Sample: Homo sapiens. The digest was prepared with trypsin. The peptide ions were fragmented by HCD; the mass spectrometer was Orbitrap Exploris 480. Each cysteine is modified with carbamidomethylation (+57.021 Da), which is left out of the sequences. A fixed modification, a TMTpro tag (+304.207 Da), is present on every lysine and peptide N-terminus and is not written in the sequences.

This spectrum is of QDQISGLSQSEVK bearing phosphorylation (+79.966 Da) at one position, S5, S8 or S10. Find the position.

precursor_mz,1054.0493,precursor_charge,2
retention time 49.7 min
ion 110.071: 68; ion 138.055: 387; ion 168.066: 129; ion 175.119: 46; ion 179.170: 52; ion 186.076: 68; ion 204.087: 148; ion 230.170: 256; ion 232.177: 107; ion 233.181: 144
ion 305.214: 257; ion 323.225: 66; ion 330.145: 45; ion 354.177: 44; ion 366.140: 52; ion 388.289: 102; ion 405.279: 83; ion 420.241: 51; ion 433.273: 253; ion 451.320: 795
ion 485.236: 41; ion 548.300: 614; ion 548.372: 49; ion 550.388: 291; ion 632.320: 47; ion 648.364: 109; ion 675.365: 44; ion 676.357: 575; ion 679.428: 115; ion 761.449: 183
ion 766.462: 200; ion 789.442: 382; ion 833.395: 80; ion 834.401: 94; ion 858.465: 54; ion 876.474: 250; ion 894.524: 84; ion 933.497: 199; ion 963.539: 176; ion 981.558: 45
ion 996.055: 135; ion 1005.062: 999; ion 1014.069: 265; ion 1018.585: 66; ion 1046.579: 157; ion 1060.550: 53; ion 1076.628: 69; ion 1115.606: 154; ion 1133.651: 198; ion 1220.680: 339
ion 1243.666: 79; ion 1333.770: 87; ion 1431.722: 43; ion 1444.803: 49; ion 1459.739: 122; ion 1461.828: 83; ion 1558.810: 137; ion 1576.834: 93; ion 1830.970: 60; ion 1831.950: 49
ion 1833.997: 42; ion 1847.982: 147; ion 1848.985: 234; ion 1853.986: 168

Modification at S8 explains y4+ at 766.462 and y5+ at 894.524; modification at S10 does not. The modification must be on S8, not on S5, to fit b5+ at 876.474, b6+ at 933.497 and b7+ at 1046.579. The location is S8: QDQISGLS[+79.9663]QSEVK.

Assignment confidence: firm, 99%
Peak annotations: 451.320 y1+, 550.388 y2+, 679.428 y3+, 766.462 y4+, 894.524 y5+, 433.273 b1+, 548.300 b2+, 676.357 b3+, 789.442 b4+, 876.474 b5+, 933.497 b6+, 1046.579 b7+, 963.539 y6-H3PO4+, 1076.628 y7-H3PO4+, 1133.651 y8-H3PO4+, 1220.680 y9-H3PO4+, 1333.770 y10-H3PO4+, 1461.828 y11-H3PO4+, 858.465 b5-H2O+, 1115.606 b8-H3PO4+, 1243.666 b9-H3PO4+, 1459.739 b11-H3PO4+, 1558.810 b12-H3PO4+, 405.279 a1+, 648.364 a3+, 761.449 a4+, 1018.585 a7+, 1005.062 precursor-H3PO4++, 305.214 tag ion